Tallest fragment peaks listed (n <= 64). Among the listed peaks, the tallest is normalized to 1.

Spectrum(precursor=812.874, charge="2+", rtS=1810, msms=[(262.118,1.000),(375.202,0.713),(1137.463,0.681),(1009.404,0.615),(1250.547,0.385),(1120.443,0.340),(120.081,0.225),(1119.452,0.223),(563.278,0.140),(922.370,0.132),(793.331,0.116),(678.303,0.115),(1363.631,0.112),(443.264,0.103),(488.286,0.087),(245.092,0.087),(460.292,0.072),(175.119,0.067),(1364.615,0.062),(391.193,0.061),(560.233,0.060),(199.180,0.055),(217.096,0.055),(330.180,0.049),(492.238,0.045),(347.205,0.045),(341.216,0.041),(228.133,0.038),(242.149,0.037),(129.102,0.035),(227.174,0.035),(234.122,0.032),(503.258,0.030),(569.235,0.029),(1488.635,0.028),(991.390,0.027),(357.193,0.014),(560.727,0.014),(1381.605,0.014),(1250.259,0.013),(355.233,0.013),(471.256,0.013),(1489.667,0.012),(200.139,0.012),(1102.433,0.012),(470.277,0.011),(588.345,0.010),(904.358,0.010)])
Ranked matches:
* FNLIQSEDDATSER (prob. 99%)
PTMs: none
Elemental formula: C67H105N19O28
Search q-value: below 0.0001
From protein: Aspartate--tRNA ligase, cytoplasmic (NEZAVI_LOCUS2152, A0A9P0GX47)
Position in protein: 61-74
Stretches of unproven order: F1-N2, S12-E13
Annotated peaks:
* 262.12 = b2
* 375.20 = b3
* 1137.46 = y10
* 1009.40 = y9
* 1250.55 = y11
* 1120.44 = y10-17
* 120.08 = imm(F)
* 1119.45 = y10-18
* 563.28 = y5
* 922.37 = y8
* 793.33 = y7
* 678.30 = y6
* 1363.63 = y12
* 488.29 = b4
* 245.09 = b2-17
* 460.29 = a4
* 175.12 = y1
* 391.19 = y3
* 560.23 = y10-18(2+)
* 199.18 = LI-28 internal
* 492.24 = y4
* 347.21 = a3
* 341.22 = NLI internal
* 228.13 = NL internal
* 242.15 = IQ internal
* 227.17 = LI internal
* 234.12 = a2
* 569.24 = y10(2+)
* 991.39 = y9-18
* 357.19 = b3-18
* 560.73 = y10-17(2+)
* 355.23 = LIQ internal
* 471.26 = b4-17
* 200.14 = NL-28 internal
* 470.28 = b4-18
* 904.36 = y8-18

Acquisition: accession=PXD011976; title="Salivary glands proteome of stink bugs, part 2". Sample from Nezara viridula. The sample: material: salivary glands; sex and stage: mature female; extract: soluble protein extract, trypsin digest. Proteins were subjected to digestion with trypsin. The mass spectrometer used for acquisition was Q Exactive Plus.